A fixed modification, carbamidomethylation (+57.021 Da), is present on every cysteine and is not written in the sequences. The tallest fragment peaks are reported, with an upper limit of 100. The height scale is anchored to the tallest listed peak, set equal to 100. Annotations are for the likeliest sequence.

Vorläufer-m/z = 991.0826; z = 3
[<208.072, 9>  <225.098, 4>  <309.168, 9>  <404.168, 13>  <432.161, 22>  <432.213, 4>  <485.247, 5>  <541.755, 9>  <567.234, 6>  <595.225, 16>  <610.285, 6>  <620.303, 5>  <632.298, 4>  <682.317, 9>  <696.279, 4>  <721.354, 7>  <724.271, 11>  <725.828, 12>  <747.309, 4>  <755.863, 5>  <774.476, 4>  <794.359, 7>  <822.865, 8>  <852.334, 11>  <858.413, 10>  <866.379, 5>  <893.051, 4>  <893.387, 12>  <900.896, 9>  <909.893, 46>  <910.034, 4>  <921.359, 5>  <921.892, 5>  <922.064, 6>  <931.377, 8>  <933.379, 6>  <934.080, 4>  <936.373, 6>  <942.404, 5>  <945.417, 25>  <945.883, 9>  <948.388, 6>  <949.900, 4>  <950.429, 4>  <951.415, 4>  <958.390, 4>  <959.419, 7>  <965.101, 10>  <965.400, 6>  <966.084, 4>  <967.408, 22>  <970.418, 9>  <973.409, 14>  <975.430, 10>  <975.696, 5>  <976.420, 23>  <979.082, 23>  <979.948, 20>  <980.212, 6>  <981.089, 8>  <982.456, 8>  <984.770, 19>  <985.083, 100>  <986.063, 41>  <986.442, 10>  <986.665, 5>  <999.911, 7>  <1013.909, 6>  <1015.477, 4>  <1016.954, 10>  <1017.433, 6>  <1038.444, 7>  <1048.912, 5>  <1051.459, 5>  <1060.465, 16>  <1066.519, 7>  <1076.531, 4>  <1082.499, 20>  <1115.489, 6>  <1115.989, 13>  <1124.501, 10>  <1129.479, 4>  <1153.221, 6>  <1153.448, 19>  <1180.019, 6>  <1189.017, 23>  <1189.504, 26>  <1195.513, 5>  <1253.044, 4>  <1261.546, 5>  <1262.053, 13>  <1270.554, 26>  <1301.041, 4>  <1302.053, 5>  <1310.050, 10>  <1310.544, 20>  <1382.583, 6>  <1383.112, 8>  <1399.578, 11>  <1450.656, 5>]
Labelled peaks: none made
Plausible peptides: unidentified
Precursor neutral mass: 2970.226 Da

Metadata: This one is from Homo sapiens. The sample: material: reconstructed human epidermis. Enzymatic digestion was performed using trypsin. Note that the instrument was Q Exactive HF.